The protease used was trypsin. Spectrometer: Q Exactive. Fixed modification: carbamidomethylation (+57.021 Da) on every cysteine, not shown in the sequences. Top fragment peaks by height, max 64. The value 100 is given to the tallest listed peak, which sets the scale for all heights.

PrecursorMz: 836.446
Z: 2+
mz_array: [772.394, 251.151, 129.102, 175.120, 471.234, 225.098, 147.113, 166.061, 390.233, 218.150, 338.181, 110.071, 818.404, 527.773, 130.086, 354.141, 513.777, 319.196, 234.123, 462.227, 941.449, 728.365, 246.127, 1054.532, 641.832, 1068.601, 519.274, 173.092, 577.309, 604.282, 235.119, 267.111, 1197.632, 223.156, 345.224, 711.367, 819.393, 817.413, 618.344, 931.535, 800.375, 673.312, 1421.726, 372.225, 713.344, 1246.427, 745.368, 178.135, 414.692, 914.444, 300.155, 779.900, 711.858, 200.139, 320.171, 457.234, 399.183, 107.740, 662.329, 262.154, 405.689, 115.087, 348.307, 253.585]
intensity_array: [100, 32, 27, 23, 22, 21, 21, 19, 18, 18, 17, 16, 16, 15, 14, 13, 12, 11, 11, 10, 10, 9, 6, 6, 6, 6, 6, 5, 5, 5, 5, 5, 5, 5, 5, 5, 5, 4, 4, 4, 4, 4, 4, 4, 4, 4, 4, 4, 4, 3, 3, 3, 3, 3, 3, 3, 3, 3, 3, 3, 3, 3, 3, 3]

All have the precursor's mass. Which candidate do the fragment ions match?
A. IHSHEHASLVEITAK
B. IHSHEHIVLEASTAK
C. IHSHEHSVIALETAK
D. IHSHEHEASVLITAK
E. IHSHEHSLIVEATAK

Answer: E
Series b and y, matched ions: 12 for A, 12 for B, 13 for C, 12 for D and 22 for E.

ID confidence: 0.99
Explained peaks: 251.151 b2; 129.102 y1-H2O; 471.234 b8++; 225.098 int(HS); 147.113 y1; 390.233 y4; 218.150 y2; 338.181 b3; 110.071 Imm-H; 527.773 b9++; 130.086 y1-NH3; 354.141 int(SHE); 319.196 y3; 462.227 b8-H2O++; 941.449 b8; 1054.532 b9; 641.832 b11++; 1068.601 y10; 519.274 y5; 173.092 int(AT); 577.309 b10++; 604.282 b5; 1197.632 y11; 223.156 a2; 711.367 y13++; 618.344 y6; 931.535 y9; 1421.726 y13; 372.225 y4-H2O; 414.692 b7++; 300.155 int(VEA); 779.900 y14++; 200.139 y2-H2O; 320.171 b3-H2O; 457.234 b4-H2O; 405.689 b7-H2O++